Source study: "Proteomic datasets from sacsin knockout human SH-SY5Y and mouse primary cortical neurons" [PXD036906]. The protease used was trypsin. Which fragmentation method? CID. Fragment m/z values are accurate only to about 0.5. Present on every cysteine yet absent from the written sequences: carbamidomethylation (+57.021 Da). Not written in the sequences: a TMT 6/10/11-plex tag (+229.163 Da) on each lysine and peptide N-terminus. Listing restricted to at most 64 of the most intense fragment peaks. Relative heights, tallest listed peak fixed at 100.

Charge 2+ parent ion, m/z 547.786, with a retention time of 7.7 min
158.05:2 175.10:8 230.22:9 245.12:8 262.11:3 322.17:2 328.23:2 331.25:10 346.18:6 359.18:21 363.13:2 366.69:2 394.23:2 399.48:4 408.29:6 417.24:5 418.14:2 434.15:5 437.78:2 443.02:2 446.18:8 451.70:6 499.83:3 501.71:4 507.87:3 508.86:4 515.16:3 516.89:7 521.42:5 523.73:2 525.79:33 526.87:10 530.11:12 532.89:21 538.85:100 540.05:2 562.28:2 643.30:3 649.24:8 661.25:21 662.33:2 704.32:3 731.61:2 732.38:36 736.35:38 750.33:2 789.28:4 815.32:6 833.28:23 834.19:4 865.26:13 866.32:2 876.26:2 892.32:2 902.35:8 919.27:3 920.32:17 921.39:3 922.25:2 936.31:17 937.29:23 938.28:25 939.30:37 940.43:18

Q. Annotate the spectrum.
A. 175.10 y(1) | 262.11 y(2) | 363.13 y(3) | 434.15 y(4) | 562.28 y(5) | 649.24 y(6) | 736.35 y(7) | 359.18 b(1) | 446.18 b(2) | 661.25 b(4) | 732.38 b(5) | 833.28 b(6) | 920.32 b(7) | 245.12 y(2)-NH3 | 346.18 y(3)-NH3 | 417.24 y(4)-NH3 | 515.16 b(3)-H2O | 643.30 b(4)-H2O | 815.32 b(6)-H2O | 902.35 b(7)-H2O | 331.25 a(1) | 704.32 a(5) | 538.85 p-H2O^2 | 662.33 b(4) 13C | 834.19 b(6) 13C | 921.39 b(7) 13C

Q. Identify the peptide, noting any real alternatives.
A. ESSQATSR 0.99

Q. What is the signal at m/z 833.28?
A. mz=833.28; ion=b(6); description=the first 6 residues (ESSQAT), charge 1+